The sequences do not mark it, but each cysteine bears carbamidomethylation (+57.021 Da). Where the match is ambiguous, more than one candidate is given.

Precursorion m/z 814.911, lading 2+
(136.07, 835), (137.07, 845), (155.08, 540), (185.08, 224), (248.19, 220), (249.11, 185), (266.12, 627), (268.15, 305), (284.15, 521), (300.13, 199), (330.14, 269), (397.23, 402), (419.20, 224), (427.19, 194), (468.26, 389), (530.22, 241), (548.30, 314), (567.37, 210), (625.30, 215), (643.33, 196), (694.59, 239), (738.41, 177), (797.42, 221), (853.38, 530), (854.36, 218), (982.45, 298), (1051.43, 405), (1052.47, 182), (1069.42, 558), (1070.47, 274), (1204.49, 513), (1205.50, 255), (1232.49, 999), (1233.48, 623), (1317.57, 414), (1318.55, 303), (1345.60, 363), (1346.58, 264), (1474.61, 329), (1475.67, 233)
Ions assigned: y1 +K[+8.0142] (155.08); y2 +E (284.15); y3 +I (397.23); y9²⁺ (567.37); b5 (625.30); b6 +L (738.41); b7 +D (853.38); b7²⁺ (427.19); b8 +E (982.45); b9 +S (1069.42); b10 +Y (1232.49); b11 +I (1345.60); b12 +E (1474.61); y1-H2O (137.07); y2-H2O (266.12); b9-H2O (1051.43); a4 (468.26); imm Y (136.07); b7 isotope (854.36); b9 isotope (1070.47); b10 isotope (1233.48); b11 isotope (1346.58); b12 isotope (1475.67)
Sequences that fit:
* SR[+10.0083]LEELDESYIEK[+8.0142] (0.99)
Chemical formula: C57[13C]12H111N11[15N]6O27 | Theoretical neutral mass: 1627.8060 Da | Bonds covered: 9 of 12 | Neutral mass: 1627.807 Da | Residues the ladder does not order: S1-E4

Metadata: Species: Homo sapiens. The instrument used was Orbitrap Fusion. Expect fragment mass errors of up to 0.5 m/z.